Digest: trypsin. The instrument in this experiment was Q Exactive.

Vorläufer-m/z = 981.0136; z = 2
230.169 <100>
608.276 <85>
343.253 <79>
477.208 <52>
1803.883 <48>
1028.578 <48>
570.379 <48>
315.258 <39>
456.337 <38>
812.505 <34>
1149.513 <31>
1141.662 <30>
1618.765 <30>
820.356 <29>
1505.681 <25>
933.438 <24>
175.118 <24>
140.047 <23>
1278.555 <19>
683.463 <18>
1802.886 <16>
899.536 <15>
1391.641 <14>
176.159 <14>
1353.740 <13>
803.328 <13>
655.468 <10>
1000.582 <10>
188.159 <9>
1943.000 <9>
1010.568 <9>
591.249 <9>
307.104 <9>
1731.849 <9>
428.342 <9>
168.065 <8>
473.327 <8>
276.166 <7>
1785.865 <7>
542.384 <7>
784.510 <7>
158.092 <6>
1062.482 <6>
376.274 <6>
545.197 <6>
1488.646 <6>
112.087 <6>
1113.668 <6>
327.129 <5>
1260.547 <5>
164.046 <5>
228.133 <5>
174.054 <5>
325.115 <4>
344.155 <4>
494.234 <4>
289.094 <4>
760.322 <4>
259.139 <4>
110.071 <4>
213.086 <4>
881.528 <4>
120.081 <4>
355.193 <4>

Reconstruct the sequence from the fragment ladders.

With m/z 981.0136 and charge 2+, the precursor has a neutral mass of 1960.013 Da.

y ions, from the C-terminus, starting at water plus a proton (19.018):
y1 175.118: +156.100 = R
y2 276.166: +101.048 = T
y 494.234: +218.068 = a gap that may be A + M(+15.99), or M + S (this step gives no order)
y 608.276: +114.042 = N
y 820.356: +212.080 = a gap that may be D + P (this step gives no order)
y 933.438: +113.082 = L/I
y 1062.482: +129.044 = E
y 1149.513: +87.031 = S
y 1278.555: +129.042 = E
y 1391.641: +113.086 = L/I
y 1505.681: +114.040 = N
y 1618.765: +113.084 = L/I
MH+ exceeds the last y ion by 342.25, corresponding to L/I with the terminal +229.16

b ions read from the N-terminal end; the starting point is a proton (1.007):
b1 343.253: +342.246 = L/I with the terminal +229.16
b2 456.337: +113.084 = L/I
b3 570.379: +114.042 = N
b4 683.463: +113.084 = L/I
b5 812.505: +129.042 = E
b6 899.536: +87.031 = S
b7 1028.578: +129.042 = E
b8 1141.662: +113.084 = L/I
b10 1353.740: +212.078 = a gap that may be D + P (this step gives no order)

Partial sequence: (tmt)-LLNLESEL(212.078 Da)N(218.068 Da)TR. L is written for L/I.

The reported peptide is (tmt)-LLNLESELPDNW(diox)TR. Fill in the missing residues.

- PD: calculated 212.080, observed 212.078
- W(diox): calculated 218.069, observed 218.068
Calculated mass 1960.010 Da; observed 1960.013 Da.

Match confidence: good, 90%
Peak assignments:
y1 175.118
y2 276.166
y3 494.234
y4 608.276
y6 820.356
y7 933.438
y8 1062.482
y9 1149.513
y10 1278.555
y11 1391.641
y12 1505.681
y13 1618.765
b1 343.253
b2 456.337
b3 570.379
b4 683.463
b5 812.505
b6 899.536
b7 1028.578
b8 1141.662
b10 1353.740
y1-NH3 158.092
y2-NH3 259.139
y3-NH3 477.208
y4-NH3 591.249
y6-NH3 803.328
y10-H2O 1260.547
y12-NH3 1488.646
b6-H2O 881.528
b7-H2O 1010.568
a1 315.258
a2 428.342
a3 542.384
a4 655.468
a5 784.510
a7 1000.582
a8 1113.668
int. PD 213.086
int. LN 228.133
int. PDN 327.129
int. PDNW(diox) 545.197
R-NH3 immonium 112.087
cleaved tag 230.169